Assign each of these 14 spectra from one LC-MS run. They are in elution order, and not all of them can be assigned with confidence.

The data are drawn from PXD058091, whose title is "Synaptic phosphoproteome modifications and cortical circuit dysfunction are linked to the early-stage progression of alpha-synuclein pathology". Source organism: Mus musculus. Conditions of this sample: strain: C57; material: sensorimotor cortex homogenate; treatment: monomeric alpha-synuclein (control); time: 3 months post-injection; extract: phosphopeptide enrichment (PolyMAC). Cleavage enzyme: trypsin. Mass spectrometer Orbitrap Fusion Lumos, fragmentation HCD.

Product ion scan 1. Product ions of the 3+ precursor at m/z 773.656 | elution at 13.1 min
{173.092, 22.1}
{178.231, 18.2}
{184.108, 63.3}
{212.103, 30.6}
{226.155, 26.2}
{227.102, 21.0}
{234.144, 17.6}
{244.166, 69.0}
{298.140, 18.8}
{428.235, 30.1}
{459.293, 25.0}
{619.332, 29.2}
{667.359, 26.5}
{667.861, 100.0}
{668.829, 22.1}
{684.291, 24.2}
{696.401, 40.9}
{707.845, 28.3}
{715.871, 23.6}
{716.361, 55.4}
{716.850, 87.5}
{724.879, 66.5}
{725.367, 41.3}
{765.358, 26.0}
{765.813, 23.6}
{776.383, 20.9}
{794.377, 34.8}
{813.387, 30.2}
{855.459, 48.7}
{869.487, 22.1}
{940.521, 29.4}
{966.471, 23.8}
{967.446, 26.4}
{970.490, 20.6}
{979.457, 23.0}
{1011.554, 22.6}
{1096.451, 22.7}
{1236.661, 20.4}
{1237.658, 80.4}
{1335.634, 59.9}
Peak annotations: y2 +PK = 244.166, y8 = 855.459, y8 2+ = 428.235, y9 +D = 970.490, b2 +AT = 173.092, y2-H2O = 226.155, y15-H3PO4 2+ = 776.383
Potential peptides:
1. ATTDNS(+79.97)PS(+79.97)SKAEDGPAKEEPK [0.40]
2. ATTDNS(+79.97)PSS(+79.97)KAEDGPAKEEPK [0.35]
3. something unlisted [0.25]
Localization is not certain.

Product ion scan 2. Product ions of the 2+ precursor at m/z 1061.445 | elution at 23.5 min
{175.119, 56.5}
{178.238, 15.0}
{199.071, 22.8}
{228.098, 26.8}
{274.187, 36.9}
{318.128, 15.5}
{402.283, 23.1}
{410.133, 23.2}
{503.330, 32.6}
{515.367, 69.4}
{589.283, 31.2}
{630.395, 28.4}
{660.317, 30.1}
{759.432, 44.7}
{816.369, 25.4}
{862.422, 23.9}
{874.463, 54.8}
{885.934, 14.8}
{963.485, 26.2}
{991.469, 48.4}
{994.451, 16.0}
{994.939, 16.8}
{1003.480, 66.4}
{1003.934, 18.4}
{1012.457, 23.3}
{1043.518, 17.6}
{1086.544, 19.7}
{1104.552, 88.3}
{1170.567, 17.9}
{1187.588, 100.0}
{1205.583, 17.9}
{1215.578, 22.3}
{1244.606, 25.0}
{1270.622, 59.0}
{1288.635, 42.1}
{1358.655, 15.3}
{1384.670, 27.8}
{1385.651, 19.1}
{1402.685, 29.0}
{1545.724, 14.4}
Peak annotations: y1 +R = 175.119, y2 +V = 274.187, y3 +K = 402.283, y4 +L = 515.367, y5 +D = 630.395, y6 +E = 759.432, y7 +D = 874.463, y9 +TE = 1104.552, y9-H2O = 1086.544, y10-H3PO4 = 1187.588, y11-H3PO4 = 1288.635, y12-H3PO4 = 1402.685, b3-H2O = 228.098, precursor-H3PO4 2+ = 1012.457, int(STE) = 318.128
Potential peptides:
1. GSTESC(+57.02)NTT(+79.97)TEDEDLKVR [0.75]
2. GSTESC(+57.02)NTTT(+79.97)EDEDLKVR [0.10]
3. GSTESC(+57.02)NT(+79.97)TTEDEDLKVR [0.05]
Localization is not certain.

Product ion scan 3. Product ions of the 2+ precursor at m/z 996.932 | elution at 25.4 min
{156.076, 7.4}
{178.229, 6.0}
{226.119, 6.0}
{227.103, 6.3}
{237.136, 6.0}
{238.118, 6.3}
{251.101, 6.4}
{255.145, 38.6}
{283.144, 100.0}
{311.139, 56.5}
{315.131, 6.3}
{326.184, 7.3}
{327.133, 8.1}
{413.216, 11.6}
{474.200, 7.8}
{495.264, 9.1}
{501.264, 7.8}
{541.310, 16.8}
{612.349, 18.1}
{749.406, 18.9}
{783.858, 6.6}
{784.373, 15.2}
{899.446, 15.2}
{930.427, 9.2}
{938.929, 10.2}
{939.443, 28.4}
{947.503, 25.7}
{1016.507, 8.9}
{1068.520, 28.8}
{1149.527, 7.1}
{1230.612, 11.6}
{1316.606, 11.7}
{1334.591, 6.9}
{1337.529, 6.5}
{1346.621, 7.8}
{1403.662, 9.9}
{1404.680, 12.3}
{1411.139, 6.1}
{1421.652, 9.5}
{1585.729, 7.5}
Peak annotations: y2 +HV = 255.145, y3 +A = 326.184, y4 +S = 413.216, y5 +K = 541.310, y6 +A = 612.349, y7 +H = 749.406, y9 +PT = 947.503, b2 +FY = 311.139, b3 +Y = 474.200, y2-H2O = 237.136, a2 = 283.144, int(YS) = 251.101, int(YY) = 327.133
Potential peptides:
1. FYYSSGSSS(+79.97)PTHAKSAHV [0.50]
2. FYYSSGS(+79.97)SSPTHAKSAHV [0.15]
3. FYYSSGSS(+79.97)SPTHAKSAHV [0.15]
4. FYYSS(+79.97)GSSSPTHAKSAHV [0.10]
Localization is not certain.

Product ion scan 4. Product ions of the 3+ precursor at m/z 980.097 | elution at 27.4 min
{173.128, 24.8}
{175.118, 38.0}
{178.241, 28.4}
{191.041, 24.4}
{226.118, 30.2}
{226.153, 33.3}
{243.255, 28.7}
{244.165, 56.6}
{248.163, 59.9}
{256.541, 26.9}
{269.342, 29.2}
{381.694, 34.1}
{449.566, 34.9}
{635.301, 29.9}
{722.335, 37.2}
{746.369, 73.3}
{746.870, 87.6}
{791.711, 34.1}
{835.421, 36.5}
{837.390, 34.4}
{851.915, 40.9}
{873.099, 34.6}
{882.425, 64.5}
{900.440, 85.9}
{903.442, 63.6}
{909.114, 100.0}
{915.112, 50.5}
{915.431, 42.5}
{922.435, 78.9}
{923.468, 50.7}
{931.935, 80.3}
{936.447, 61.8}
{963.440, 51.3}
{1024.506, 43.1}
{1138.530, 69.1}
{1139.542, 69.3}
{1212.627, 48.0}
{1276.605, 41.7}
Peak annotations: y2 +TK = 248.163, y6 = 635.301, y7 +S = 722.335, y8 +L = 835.421, y11 +DTS = 1138.530, y15 2+ = 746.369, y18-H3PO4 2+ = 851.915, a2 = 173.128, int(PGA) = 226.118, y15 2+ isotope = 746.870, y11 isotope = 1139.542
Potential peptides:
1. LSTS(+79.97)PATRDEAAS(+79.97)PGAKDTSLSSEGNTK [0.45]
2. LS(+79.97)TSPATRDEAAS(+79.97)PGAKDTSLSSEGNTK [0.10]
3. LS(+79.97)TS(+79.97)PATRDEAASPGAKDTSLSSEGNTK [0.10]
4. LST(+79.97)S(+79.97)PATRDEAASPGAKDTSLSSEGNTK [0.05]
5. something unlisted [0.30]
Localization is not certain.

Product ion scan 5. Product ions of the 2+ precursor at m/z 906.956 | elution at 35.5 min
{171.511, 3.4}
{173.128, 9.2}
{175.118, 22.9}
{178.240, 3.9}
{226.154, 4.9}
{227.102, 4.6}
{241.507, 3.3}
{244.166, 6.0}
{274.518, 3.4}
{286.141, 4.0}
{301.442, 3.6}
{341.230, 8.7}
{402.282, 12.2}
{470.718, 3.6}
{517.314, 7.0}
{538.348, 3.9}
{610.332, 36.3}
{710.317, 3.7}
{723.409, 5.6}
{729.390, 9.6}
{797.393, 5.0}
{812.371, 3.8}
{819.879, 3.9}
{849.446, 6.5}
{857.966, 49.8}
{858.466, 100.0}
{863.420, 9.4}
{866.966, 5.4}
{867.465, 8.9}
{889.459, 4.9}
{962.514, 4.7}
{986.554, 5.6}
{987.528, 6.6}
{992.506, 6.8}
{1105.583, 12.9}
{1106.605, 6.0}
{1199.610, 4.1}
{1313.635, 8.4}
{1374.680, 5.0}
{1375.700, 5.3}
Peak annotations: y1 +R = 175.118, y3 +VK = 402.282, y4 +D = 517.314, y6 +PD = 729.390, b3 +ALR = 341.230, b6 +PGD = 610.332, b7 +L = 723.409, y9-H3PO4 = 992.506, b10-H3PO4 = 986.554, b13-H3PO4 = 1313.635, precursor-H3PO4 2+ = 857.966, int(GDL) = 286.141, precursor-H3PO4 2+ isotope = 858.466
Potential peptides:
1. ALRPGDLPPS(+79.97)PDDVKR [0.90]

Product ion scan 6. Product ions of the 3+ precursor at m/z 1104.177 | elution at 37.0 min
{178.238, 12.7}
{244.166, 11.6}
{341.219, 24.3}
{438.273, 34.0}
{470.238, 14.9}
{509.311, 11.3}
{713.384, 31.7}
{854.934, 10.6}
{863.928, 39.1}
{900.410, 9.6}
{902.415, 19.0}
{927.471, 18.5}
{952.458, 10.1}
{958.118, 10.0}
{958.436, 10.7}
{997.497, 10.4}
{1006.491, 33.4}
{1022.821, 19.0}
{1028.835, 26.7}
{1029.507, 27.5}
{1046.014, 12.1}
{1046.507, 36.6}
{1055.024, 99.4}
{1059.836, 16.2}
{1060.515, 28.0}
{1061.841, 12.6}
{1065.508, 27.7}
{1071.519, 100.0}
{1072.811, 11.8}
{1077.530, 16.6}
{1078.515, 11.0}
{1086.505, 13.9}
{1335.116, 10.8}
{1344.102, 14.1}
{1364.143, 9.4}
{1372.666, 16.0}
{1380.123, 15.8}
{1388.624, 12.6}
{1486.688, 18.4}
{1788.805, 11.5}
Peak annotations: y2 +PK = 244.166, y3 +P = 341.219, y4 +P = 438.273, y5 +A = 509.311, y13 2+ = 713.384, y16 2+ +GED = 863.928, b4 = 470.238, b10 = 1006.491, b11 +A = 1077.530, y16-H2O 2+ = 854.934, b11-NH3 = 1060.515, b16-H3PO4 = 1486.688, precursor-H3PO4 3+ = 1071.519
Potential peptides:
1. ESPRPPAAAEAPAGS(+79.97)DGEDGGRRDFVEAPPPK [0.90]

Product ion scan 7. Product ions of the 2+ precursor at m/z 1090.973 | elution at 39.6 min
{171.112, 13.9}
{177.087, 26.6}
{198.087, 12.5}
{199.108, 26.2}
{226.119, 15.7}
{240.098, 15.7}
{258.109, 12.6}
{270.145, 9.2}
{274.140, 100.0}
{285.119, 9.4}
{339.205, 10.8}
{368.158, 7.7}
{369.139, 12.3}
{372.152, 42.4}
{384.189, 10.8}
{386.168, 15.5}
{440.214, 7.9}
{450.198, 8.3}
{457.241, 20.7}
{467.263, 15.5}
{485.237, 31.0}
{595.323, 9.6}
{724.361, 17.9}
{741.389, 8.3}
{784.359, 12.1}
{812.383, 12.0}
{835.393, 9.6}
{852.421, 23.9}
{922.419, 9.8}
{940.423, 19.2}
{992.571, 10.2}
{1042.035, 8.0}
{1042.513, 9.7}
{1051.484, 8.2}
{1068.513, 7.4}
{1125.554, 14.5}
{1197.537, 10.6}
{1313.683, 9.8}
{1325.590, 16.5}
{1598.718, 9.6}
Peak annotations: y2 +TG = 177.087, y3 +P = 274.140, y10 = 1125.554, y15 = 1598.718, y4-H2O = 384.189, b3-H3PO4 = 285.119, b4-H3PO4 = 372.152, b5-H3PO4 = 485.237, b8-H3PO4 = 784.359, int(PQL) = 339.205, int(QQE-H2O) = 368.158, int(QQE) = 386.168, int(PQLQ) = 467.263, int(PQLQQ) = 595.323, int(PQLQQE) = 724.361
Potential peptides:
1. S(+79.97)SQSLPSDSSPQLQQEQPTG [0.30]
2. SSQS(+79.97)LPSDSSPQLQQEQPTG [0.25]
3. SSQSLPSDSS(+79.97)PQLQQEQPTG [0.15]
4. SS(+79.97)QSLPSDSSPQLQQEQPTG [0.10]
5. something unlisted [0.20]
Localization is not certain.

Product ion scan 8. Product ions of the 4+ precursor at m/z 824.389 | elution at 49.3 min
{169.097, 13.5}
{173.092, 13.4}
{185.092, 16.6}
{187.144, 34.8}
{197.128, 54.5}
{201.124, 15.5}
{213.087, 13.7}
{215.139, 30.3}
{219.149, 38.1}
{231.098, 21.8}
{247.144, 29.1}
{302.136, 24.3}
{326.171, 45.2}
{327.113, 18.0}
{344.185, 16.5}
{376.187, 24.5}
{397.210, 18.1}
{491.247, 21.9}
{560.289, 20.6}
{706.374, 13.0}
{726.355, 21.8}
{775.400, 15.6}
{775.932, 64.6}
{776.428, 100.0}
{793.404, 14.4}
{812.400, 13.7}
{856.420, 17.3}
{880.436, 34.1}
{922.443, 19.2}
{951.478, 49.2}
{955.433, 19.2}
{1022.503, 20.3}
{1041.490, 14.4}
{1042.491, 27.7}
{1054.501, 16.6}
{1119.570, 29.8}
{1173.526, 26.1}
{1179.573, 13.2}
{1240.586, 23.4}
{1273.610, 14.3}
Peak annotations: y4 = 491.247, y6 +SK = 706.374, y7 +S = 793.404, y7 2+ = 397.210, y8 +S = 880.436, y9 +A = 951.478, y10 +A = 1022.503, y11 +P = 1119.570, y11 2+ = 560.289, b2 +LT = 215.139, b3 +E = 344.185, y7-H2O = 775.400, b2-H2O = 197.128, b3-H2O = 326.171, a2 = 187.144, int(AP) = 169.097, int(PS) = 185.092, int(SI) = 201.124, int(TE-H2O) = 213.087, int(TE) = 231.098, int(TEA) = 302.136
Potential peptides:
1. LTEAPSC(+57.02)SVSISHVGPIADSS(+79.97)PAASSSKSQEK [0.35]
2. LTEAPS(+79.97)C(+57.02)SVSISHVGPIADSSPAASSSKSQEK [0.10]
3. LTEAPSC(+57.02)SVSISHVGPIADS(+79.97)SPAASSSKSQEK [0.10]
4. LTEAPSC(+57.02)SVS(+79.97)ISHVGPIADSSPAASSSKSQEK [0.10]
5. something unlisted [0.35]
Localization is not certain.

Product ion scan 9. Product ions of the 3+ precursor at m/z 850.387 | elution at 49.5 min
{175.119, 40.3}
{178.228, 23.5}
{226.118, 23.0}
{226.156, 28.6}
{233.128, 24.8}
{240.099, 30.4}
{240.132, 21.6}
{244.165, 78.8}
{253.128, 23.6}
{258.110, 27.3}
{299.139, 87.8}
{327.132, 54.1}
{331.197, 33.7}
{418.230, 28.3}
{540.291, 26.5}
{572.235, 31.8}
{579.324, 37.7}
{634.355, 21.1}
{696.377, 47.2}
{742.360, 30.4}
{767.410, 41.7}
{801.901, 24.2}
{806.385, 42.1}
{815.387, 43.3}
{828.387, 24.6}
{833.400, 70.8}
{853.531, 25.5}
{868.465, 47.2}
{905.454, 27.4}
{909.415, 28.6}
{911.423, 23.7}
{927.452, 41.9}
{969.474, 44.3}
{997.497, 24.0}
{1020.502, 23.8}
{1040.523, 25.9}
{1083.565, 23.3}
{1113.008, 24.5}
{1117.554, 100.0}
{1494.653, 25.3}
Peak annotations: y1 +R = 175.119, y4 +EHV = 540.291, y6 +GV = 696.377, y7 +A = 767.410, y8 +T = 868.465, y9 +E = 997.497, b7 = 828.387, b8 +V = 927.452, b9 +L = 1040.523, b8-H2O = 909.415
Potential peptides:
1. KSEQPEEVLSS(+79.97)EEETAGVEHVR [0.50]
2. KSEQPEEVLS(+79.97)SEEETAGVEHVR [0.40]
Localization is not certain.

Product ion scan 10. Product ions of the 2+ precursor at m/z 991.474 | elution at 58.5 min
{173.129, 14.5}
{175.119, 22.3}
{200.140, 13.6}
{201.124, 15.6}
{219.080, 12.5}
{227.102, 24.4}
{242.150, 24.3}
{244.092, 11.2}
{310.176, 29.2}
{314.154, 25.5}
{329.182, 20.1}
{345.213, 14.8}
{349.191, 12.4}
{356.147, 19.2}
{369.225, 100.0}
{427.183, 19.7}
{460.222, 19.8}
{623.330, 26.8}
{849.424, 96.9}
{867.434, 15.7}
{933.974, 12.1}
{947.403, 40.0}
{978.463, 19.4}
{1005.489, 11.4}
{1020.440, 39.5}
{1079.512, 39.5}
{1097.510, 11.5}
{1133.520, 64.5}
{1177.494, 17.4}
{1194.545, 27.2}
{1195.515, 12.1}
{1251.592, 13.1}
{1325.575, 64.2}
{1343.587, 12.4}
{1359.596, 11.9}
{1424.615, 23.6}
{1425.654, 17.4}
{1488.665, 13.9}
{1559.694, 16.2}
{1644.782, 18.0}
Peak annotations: y2 +YK = 310.176, y5 +EAL = 623.330, y7 +PE = 849.424, y15 2+ = 933.974, b8 = 1020.440, b9 +I = 1133.520, b11 +PE = 1359.596, b12 +E = 1488.665, b13 +A = 1559.694, int(PEE) = 356.147, int(PEEA) = 427.183
Potential peptides:
1. DYQDVRNEIPEEALYK [0.90]

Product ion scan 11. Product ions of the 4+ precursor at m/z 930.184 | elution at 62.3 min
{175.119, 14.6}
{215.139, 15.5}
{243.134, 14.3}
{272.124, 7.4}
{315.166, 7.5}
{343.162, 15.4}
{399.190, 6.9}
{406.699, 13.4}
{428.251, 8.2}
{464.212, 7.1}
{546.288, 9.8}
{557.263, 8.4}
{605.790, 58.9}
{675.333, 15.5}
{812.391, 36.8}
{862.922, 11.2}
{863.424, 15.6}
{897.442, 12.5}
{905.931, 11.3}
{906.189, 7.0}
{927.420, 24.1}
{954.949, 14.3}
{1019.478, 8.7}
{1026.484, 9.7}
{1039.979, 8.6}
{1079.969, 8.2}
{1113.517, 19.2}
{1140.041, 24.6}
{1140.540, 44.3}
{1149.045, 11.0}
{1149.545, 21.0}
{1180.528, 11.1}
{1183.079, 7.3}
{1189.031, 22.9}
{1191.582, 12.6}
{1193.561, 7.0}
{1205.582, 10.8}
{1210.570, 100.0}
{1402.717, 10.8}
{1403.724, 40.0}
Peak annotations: y1 +R = 175.119, y4 +ELE = 546.288, y5 +E = 675.333, y6 +H = 812.391, y6 2+ = 406.699, y7 +D = 927.420, y7 2+ = 464.212, y8 +V = 1026.484, y9 +S = 1113.517, y9 2+ = 557.263, y10 +P = 1210.570, y10 2+ = 605.790, b2 +LE = 243.134, b17-H3PO4 2+ = 897.442, b18-H3PO4 2+ = 954.949, b22-H3PO4 2+ = 1149.045, b22-H2O 2+ = 1189.031, b23-H3PO4 2+ = 1205.582, a2 = 215.139, int(EAA) = 272.124, int(PSVD) = 399.190, b22-H3PO4 2+ isotope = 1149.545
Potential peptides:
1. LEGT(+79.97)PAC(+57.02)RPSEAALRDSDTSISIPSVDHEELER [0.50]
2. LEGTPAC(+57.02)RPSEAALRDS(+79.97)DTSISIPSVDHEELER [0.25]
3. LEGTPAC(+57.02)RPS(+79.97)EAALRDSDTSISIPSVDHEELER [0.10]
4. something unlisted [0.15]
Localization is not certain.

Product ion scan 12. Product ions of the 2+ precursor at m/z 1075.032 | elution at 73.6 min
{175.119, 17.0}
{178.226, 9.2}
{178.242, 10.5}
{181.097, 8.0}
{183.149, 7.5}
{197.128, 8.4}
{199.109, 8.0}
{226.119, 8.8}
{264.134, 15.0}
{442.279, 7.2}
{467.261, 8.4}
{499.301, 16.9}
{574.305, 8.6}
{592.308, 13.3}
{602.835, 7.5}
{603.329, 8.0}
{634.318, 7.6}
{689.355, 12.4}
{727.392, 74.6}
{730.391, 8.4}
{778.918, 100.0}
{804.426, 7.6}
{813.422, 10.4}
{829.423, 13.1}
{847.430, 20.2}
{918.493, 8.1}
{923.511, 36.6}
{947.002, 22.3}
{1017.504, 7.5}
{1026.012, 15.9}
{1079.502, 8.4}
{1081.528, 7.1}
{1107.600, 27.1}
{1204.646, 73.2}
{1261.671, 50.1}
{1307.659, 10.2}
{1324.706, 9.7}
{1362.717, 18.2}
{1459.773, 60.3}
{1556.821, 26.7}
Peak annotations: y1 +R = 175.119, y4 +PAV = 442.279, y5 +G = 499.301, y7 +PM = 727.392, y9 +PV = 923.511, y11 +PS = 1107.600, y12 +P = 1204.646, y12 2+ = 602.835, y13 +G = 1261.671, y14 +T = 1362.717, y15 +P = 1459.773, y15 2+ = 730.391, y16 +P = 1556.821, y16 2+ = 778.918, y17-H3PO4 2+ = 813.422, y19-H3PO4 2+ = 918.493, y20-H3PO4 2+ = 947.002, b7-H3PO4 = 592.308, b8-H3PO4 = 689.355, b10-H3PO4 = 847.430, b15-H3PO4 = 1324.706, int(PT-H2O) = 181.097, int(PV) = 197.128, int(PT) = 199.109, int(GPA) = 226.119
Potential peptides:
1. ASGPLS(+79.97)PPTGPPSPVPMGPAVR [0.99]

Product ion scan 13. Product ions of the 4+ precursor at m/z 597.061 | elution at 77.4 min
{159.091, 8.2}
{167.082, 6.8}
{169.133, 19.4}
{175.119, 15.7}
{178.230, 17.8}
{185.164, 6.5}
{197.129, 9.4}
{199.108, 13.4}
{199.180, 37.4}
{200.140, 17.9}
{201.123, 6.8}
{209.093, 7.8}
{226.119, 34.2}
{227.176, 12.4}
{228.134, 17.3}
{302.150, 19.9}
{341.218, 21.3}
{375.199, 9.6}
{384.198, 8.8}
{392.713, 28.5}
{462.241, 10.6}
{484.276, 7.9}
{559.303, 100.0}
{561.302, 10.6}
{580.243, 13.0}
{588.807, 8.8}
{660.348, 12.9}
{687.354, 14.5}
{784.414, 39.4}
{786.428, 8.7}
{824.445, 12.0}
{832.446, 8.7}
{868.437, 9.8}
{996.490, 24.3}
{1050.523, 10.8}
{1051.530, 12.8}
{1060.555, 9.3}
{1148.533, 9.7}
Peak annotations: y1 +R = 175.119, y5 = 559.303, y7 +PQ = 784.414, y7 2+ = 392.713, b2 +II = 227.176, b3 +N = 341.218, y7-NH3 2+ = 384.198, a2 = 199.180, int(PV-CO) = 169.133, int(PV) = 197.129, int(IN-CO) = 200.140, int(PQ) = 226.119, int(IN) = 228.134
Potential peptides:
1. IINLGPVHPGPLS(+79.97)PEPQPMGVR [0.90]

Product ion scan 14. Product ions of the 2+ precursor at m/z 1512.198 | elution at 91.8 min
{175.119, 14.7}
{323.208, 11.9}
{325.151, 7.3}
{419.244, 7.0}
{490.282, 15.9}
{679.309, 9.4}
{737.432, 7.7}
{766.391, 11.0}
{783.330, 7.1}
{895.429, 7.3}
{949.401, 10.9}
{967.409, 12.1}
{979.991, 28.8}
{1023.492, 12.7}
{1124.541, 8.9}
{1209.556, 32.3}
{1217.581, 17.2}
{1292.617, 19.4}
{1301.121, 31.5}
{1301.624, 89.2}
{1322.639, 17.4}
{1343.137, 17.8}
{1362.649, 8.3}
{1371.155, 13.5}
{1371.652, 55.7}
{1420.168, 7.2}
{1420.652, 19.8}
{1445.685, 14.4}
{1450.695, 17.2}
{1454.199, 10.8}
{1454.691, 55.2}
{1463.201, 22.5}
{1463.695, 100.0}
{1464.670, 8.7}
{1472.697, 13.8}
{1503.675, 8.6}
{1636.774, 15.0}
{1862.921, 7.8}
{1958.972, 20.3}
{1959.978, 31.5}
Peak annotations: y1 +R = 175.119, y3 +LM = 419.244, y4 +A = 490.282, y6 +FE = 766.391, y7 +E = 895.429, y8 +Q = 1023.492, y10 +GE = 1209.556, y11 +I = 1322.639, y12 +Q = 1450.695, y13 +W = 1636.774, y16 +PPK = 1958.972, y16 2+ = 979.991, y24 2+ = 1301.121, y24-NH3 2+ = 1292.617, y26-H3PO4 2+ = 1371.155, b4-H3PO4 = 325.151, b8-H3PO4 = 679.309, b12-H3PO4 = 967.409, precursor-H3PO4 2+ = 1463.201, precursor-NH3 2+ = 1503.675, int(PPK) = 323.208, y24 2+ isotope = 1301.624, y16 isotope = 1959.978
Potential peptides:
1. SPGT(+79.97)PAGEGSGSPPKWQIGEQEFEALMR [0.50]
2. S(+79.97)PGTPAGEGSGSPPKWQIGEQEFEALMR [0.25]
3. SPGTPAGEGSGS(+79.97)PPKWQIGEQEFEALMR [0.10]
Localization is not certain.